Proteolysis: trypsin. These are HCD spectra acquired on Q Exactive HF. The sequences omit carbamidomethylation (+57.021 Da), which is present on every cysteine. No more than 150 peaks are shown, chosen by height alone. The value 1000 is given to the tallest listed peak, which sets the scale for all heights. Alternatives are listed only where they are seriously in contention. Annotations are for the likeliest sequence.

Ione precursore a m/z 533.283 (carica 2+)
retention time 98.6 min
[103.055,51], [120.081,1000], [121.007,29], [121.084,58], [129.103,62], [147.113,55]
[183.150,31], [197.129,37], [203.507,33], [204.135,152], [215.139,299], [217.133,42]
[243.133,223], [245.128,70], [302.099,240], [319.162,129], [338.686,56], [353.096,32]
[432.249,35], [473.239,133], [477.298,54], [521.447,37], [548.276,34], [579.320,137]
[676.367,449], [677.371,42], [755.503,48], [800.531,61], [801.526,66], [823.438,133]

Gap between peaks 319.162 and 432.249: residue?
Difference 113.087, in line with leucine or isoleucine (L/I) (residue mass 113.084).

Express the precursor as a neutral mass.
1064.551 Da, i.e. (m/z − 1.00728) × 2.

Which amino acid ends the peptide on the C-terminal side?
Lysine, K.

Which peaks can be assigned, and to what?
120.081 (Imm-F), 121.084 (Imm-F 13C), 129.103 (y1-H2O+), 147.113 (y1+), 204.135 (y2+), 215.139 (a2+), 217.133 (internal-FP-CO), 243.133 (b2+), 245.128 (internal-FP), 319.162 (y3+), 338.686 (y6++), 432.249 (y4+), 473.239 (internal-PFID), 579.320 (y5+), 676.367 (y6+), 677.371 (y6+ 13C), 823.438 (y7+)

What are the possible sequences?
ELFPFIDGK (99%)